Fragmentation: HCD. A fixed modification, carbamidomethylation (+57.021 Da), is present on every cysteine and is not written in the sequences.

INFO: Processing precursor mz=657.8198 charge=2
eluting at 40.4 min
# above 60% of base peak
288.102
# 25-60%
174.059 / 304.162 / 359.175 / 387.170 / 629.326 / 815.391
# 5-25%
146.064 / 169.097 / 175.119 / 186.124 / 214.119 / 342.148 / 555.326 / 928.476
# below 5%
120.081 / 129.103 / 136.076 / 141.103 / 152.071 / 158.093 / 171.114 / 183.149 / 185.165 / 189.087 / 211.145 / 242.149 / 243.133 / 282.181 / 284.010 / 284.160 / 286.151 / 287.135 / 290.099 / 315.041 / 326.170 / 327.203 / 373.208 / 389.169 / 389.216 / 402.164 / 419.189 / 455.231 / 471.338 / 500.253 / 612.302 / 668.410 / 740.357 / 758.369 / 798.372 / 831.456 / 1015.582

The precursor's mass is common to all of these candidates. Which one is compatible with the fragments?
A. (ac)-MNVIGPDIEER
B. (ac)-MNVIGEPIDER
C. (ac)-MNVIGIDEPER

B.

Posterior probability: 99%
Fragment annotation: 175.12 is y(1)+, 304.16 is y(2)+, 419.19 is y(3)+, 629.33 is y(5)+, 758.37 is y(6)+, 815.39 is y(7)+, 928.48 is y(8)+, 174.06 is b(1)+, 288.10 is b(2)+, 387.17 is b(3)+, 500.25 is b(4)+, 158.09 is y(1)-NH3+, 286.15 is y(2)-H2O+, 287.14 is y(2)-NH3+, 402.16 is y(3)-NH3+, 612.30 is y(5)-NH3+, 740.36 is y(6)-H2O+, 146.06 is a(1)+, 359.18 is a(3)+, 171.11 is int IG, 183.15 is int PI-CO, 186.12 is int NV-CO, 211.15 is int PI, 214.12 is int NV, 326.17 is int PID, 327.20 is int NVI